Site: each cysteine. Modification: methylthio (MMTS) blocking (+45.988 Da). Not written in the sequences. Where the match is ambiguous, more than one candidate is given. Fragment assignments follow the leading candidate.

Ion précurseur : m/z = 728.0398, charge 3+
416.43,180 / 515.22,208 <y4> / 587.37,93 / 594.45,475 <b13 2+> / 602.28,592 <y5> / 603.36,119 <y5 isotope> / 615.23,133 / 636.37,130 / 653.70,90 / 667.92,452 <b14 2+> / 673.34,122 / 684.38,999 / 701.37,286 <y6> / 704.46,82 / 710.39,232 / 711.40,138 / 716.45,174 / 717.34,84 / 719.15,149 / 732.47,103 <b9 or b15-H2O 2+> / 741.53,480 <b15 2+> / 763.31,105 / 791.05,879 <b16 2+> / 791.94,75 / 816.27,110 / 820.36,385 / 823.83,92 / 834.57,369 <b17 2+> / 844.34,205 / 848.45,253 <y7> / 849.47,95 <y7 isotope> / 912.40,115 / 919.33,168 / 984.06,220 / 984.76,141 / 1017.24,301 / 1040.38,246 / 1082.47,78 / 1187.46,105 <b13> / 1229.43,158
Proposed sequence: LPAPAGGPAPPNFFFVSPDQR (90%)
PTMs: none | Chemical formula: C103H148N26O27 | Error: -1.4 ppm | Explained intensity: 47% | Bond coverage: 5 of 20 | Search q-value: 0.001 | Species: Bemisia tabaci | Observed mass: 2181.098 Da | Order not shown by the fragments: L1-F13, P18-R21

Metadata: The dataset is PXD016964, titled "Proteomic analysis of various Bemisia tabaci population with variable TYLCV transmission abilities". Source species: Bemisia tabaci. Proteins were cut into peptides with trypsin. The instrument in this experiment was LTQ Orbitrap Velos. The fragment scans are low resolution (about ±0.5 m/z).